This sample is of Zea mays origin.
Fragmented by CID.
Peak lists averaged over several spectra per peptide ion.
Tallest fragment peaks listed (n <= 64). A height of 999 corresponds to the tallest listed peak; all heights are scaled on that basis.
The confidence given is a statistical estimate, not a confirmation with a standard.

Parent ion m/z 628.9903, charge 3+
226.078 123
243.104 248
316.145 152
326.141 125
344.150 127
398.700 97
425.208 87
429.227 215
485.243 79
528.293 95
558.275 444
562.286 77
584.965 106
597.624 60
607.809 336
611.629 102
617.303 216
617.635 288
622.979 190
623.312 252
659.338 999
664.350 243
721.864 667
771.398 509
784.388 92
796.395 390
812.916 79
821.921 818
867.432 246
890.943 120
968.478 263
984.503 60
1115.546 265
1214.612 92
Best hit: NQTVDLVFTAHPTQSAR - 0.99
Elemental formula: C81H129N25O27
Calculated mass: 1883.9490 Da
Bond coverage: 11 of 16
Source protein: Phosphoenolpyruvate carboxylase 1 (PEP1, P04711)
Protein positions: 167-183
Protein's organism: Zea mays
Order not fixed by the main ion series: N1-Q2, T13-R17
Assigned peaks:
- 226.078: b2-NH3
- 243.104: b2
- 316.145: int(TVD)
- 326.141: b3-H2O
- 344.150: b3
- 398.700: y7++
- 425.208: b4-H2O
- 429.227: int(TVDL)
- 558.275: y10++
- 562.286: y5
- 607.809: y11++
- 622.979: parent-H2O+++
- 623.312: parent-NH3+++
- 659.338: y6
- 664.350: y12++
- 721.864: y13++
- 771.398: y14++
- 796.395: y7
- 812.916: y15-H2O++
- 821.921: y15++
- 867.432: y8
- 968.478: y9
- 1115.546: y10
- 1214.612: y11